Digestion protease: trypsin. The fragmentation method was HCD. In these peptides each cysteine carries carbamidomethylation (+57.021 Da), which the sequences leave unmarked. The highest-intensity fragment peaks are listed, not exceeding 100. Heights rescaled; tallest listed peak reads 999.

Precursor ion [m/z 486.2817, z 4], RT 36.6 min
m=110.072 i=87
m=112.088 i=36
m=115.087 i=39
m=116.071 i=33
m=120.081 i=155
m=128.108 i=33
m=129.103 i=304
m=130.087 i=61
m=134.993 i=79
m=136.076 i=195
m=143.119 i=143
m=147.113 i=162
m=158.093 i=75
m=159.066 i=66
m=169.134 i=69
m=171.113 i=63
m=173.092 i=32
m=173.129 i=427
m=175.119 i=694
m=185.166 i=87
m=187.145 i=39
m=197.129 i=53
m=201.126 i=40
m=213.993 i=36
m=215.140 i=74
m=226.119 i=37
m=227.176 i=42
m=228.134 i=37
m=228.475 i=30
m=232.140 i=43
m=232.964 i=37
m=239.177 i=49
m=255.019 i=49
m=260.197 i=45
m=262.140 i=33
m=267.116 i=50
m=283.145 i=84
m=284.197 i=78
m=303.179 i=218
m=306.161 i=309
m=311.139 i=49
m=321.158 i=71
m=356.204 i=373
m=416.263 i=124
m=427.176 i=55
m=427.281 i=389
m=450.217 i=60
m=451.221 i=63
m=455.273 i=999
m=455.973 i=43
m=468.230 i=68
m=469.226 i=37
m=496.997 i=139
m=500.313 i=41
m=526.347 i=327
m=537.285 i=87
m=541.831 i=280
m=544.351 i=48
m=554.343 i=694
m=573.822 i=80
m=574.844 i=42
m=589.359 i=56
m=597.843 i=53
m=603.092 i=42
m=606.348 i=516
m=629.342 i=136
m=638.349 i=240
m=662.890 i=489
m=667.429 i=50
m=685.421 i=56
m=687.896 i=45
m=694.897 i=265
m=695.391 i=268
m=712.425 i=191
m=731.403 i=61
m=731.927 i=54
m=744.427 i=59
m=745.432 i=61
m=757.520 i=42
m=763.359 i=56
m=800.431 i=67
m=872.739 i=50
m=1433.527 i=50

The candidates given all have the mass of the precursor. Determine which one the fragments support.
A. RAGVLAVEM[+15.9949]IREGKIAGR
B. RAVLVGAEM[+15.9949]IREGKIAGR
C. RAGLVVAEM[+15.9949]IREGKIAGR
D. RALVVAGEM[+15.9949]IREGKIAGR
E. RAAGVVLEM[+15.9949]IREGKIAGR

E; RAAGVVLEM[+15.9949]IREGKIAGR. Match counts for b and y ions: 9 for A, 9 for B, 9 for C, 9 for D and 14 for E.

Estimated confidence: firm
Labelled peaks: 112.088 immonium R-NH3; 158.093 y1-NH3; 175.119 y1; 228.134 AGV internal; 232.140 y2; 303.179 y3; 356.204 b4; 416.263 y4; 427.281 a5; 455.273 b5; 500.313 y9++; 526.347 a6; 544.351 y5; 554.343 b6; 573.822 y10++; 597.843 b11-H2O++; 606.348 y11-CH4SO++; 629.342 y11-H2O++; 638.349 y11++; 662.890 y12-CH4SO++; 667.429 b7; 694.897 y12++; 712.425 y13-CH4SO++; 744.427 y13++